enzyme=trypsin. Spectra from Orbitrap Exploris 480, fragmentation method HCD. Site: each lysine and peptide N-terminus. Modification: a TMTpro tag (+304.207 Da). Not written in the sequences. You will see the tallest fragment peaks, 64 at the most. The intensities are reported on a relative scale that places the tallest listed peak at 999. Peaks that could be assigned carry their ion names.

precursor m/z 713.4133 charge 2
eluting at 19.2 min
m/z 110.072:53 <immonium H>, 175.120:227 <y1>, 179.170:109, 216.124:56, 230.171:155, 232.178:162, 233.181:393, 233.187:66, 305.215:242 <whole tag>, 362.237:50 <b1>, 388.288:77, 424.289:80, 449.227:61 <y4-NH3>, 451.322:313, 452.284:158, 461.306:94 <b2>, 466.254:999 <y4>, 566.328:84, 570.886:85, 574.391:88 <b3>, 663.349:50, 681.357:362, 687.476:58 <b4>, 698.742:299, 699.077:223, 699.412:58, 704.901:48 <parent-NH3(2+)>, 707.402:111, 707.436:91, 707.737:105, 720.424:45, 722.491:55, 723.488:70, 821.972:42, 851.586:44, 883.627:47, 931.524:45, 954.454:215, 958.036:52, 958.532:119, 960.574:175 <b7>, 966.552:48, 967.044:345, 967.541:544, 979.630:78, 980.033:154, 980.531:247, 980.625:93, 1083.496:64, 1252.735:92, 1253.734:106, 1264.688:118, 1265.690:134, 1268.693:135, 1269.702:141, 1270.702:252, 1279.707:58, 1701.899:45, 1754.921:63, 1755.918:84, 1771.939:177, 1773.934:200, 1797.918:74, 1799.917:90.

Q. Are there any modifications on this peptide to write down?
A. None.

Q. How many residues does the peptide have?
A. 11 residues long.

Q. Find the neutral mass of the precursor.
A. In daltons, 1424.812, from (m/z − 1.00728) × 2.

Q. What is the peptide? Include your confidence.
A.
  GVLLSADGPHR, 99%

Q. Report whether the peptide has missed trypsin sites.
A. No, none.

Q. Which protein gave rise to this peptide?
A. Ethanolamine-phosphate phospho-lyase (Etnppl, Q8BWU8), residues 396 to 406.